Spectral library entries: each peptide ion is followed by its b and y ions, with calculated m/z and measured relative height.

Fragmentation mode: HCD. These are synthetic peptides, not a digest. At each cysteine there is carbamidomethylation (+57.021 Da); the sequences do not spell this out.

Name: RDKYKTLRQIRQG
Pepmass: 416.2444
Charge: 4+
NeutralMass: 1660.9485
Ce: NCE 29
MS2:
(200.619,1) = b3++
(204.098,1) = y2
(272.135,27) = b2
(282.150,8) = b4++
(346.198,20) = b5++
(354.545,4) = b8+++
(360.199,3) = y3
(367.228,4) = y9+++
(379.225,2) = y6++
(396.722,1) = b6++
(397.232,6) = b9+++
(400.230,27) = b3
(421.582,9) = y10+++
(434.926,1) = b10+++
(435.767,14) = y7++
(453.264,2) = b7++
(464.281,28) = y11+++
(473.283,4) = y4
(486.291,100) = y8++
(486.960,4) = b11+++
(502.623,1) = y12+++
(531.314,1) = b8++
(550.338,70) = y9++
(563.294,8) = b4
(595.344,1) = b9++
(601.342,4) = y5
(631.870,23) = y10++
(691.389,1) = b5
(695.917,2) = y11++
(753.431,2) = y12++

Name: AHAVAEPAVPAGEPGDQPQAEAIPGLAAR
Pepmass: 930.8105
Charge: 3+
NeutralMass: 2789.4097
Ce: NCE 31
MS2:
(175.119,8) = y1
(209.103,5) = b2
(280.140,18) = b3
(379.209,11) = b4
(450.246,9) = b5
(579.289,60) = b6
(584.352,100) = y6
(597.336,9) = y12++
(600.804,9) = b13++
(697.436,8) = y7
(747.378,32) = b8
(768.473,20) = y8
(795.915,31) = y16++
(799.384,6) = b17++
(846.447,69) = b9
(897.515,25) = y9
(968.552,38) = y10
(972.992,6) = y20++
(1193.664,69) = y12
(1200.601,23) = b13
(1590.823,10) = y16

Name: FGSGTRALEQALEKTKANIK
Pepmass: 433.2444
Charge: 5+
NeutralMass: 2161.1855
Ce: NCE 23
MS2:
(147.113,11) = y1
(205.097,32) = b2
(260.197,3) = y2
(268.176,2) = y7+++
(292.129,3) = b3
(303.653,1) = b6++
(337.713,3) = y6++
(339.172,4) = b7++
(348.885,13) = y9+++
(372.564,11) = y10+++
(374.240,2) = y3
(395.714,11) = b8++
(401.761,18) = y7++
(415.250,11) = y11+++
(445.277,7) = y4
(458.265,8) = y12+++
(460.235,26) = b9++
(466.282,43) = y8++
(495.959,5) = y13+++
(522.824,88) = y9++
(524.265,23) = b10++
(558.343,98) = y10++
(559.783,7) = b11++
(571.672,4) = y15+++
(573.372,3) = y5
(622.372,29) = y11++
(624.362,100) = y17+++
(653.372,5) = y18+++
(674.420,8) = y6
(686.893,13) = y12++
(790.421,4) = b8
(802.515,4) = y7
(919.463,4) = b9
(931.557,1) = y8
(1047.522,1) = b10

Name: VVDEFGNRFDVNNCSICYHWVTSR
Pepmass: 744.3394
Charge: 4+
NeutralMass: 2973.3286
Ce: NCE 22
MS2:
(175.119,1) = y1
(199.144,42) = b2
(314.171,8) = b3
(363.199,1) = y3
(393.206,1) = y6++
(443.214,7) = b4
(459.227,1) = b8++
(462.267,1) = y4
(474.738,1) = y7++
(490.220,1) = y11+++
(528.234,1) = y12+++
(532.762,1) = b9++
(554.753,2) = y8++
(566.249,3) = y13+++
(590.275,9) = b10++
(590.282,9) = b5
(599.272,2) = y14+++
(611.295,2) = y9++
(639.809,3) = b11++
(647.304,1) = b6
(648.346,2) = y5
(654.811,6) = y10++
(696.831,2) = b12++
(734.827,6) = y11++
(753.852,2) = b13++
(776.685,3) = y18+++
(785.405,1) = y6
(791.848,6) = y12++
(795.692,24) = y19+++
(833.868,1) = b14++
(844.715,20) = y20+++
(848.870,7) = y13++
(887.729,12) = y21+++
(898.404,3) = y14++
(917.448,1) = b8
(926.071,100) = y22+++
(948.469,1) = y7
(955.917,1) = y15++
(959.094,10) = y23+++
(1029.451,1) = y16++
(1108.499,1) = y8
(1179.543,1) = b10
(1278.611,1) = b11

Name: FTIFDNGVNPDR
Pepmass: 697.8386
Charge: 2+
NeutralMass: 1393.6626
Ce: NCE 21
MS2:
(175.119,7) = y1
(249.123,37) = b2
(290.146,2) = y2
(362.207,14) = b3
(387.199,52) = y3
(501.242,48) = y4
(509.276,10) = b4
(517.239,10) = y9++
(573.781,58) = y10++
(600.310,9) = y5
(624.303,24) = b5
(624.304,24) = y11++
(657.331,27) = y6
(738.346,5) = b6
(771.374,29) = y7
(795.367,3) = b7
(886.401,56) = y8
(894.436,9) = b8
(1008.479,14) = b9
(1033.470,100) = y9
(1105.531,1) = b10
(1146.554,34) = y10
(1220.558,3) = b11
(1247.601,3) = y11

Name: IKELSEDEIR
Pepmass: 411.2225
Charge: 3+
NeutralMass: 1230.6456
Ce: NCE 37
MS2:
(144.605,1) = y2++
(175.119,100) = y1
(242.186,12) = b2
(286.176,1) = b5++
(288.203,81) = y2
(371.229,25) = b3
(417.246,74) = y3
(484.313,2) = b4
(532.273,83) = y4
(559.788,1) = y9++
(571.345,2) = b5
(661.315,20) = y5
(748.347,17) = y6
(861.431,14) = y7
(990.474,8) = y8

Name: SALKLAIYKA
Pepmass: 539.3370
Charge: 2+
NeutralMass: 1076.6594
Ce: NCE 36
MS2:
(159.076,37) = b2
(218.150,100) = y2
(272.160,20) = b3
(292.692,1) = b6++
(381.213,40) = y3
(400.255,16) = b4
(403.760,9) = y7++
(460.302,10) = y8++
(494.297,14) = y4
(495.821,4) = y9++
(513.340,43) = b5
(565.334,26) = y5
(584.377,94) = b6
(678.419,34) = y6
(697.461,48) = b7
(806.513,31) = y7
(860.524,14) = b8
(919.598,10) = y8

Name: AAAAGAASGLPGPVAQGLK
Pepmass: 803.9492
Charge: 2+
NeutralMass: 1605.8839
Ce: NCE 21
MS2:
(143.081,1) = b2
(147.113,2) = y1
(214.119,4) = b3
(260.197,1) = y2
(285.156,4) = b4
(317.218,5) = y3
(342.177,7) = b5
(413.214,18) = b6
(433.758,1) = y9++
(445.277,3) = y4
(484.251,16) = b7
(516.314,5) = y5
(571.283,9) = b8
(597.846,1) = y13++
(628.305,10) = b9
(633.364,1) = y14++
(661.875,2) = y15++
(697.394,4) = y16++
(712.435,2) = y7
(732.912,3) = y17++
(741.389,49) = b10
(769.457,3) = y8
(838.442,1) = b11
(866.509,100) = y9
(895.463,1) = b12
(979.594,6) = y10
(1036.615,15) = y11
(1091.584,1) = b14
(1123.647,18) = y12
(1162.621,1) = b15
(1194.684,11) = y13
(1265.721,2) = y14
(1290.680,1) = b16
(1322.743,4) = y15
(1393.780,1) = y16
(1460.786,1) = b18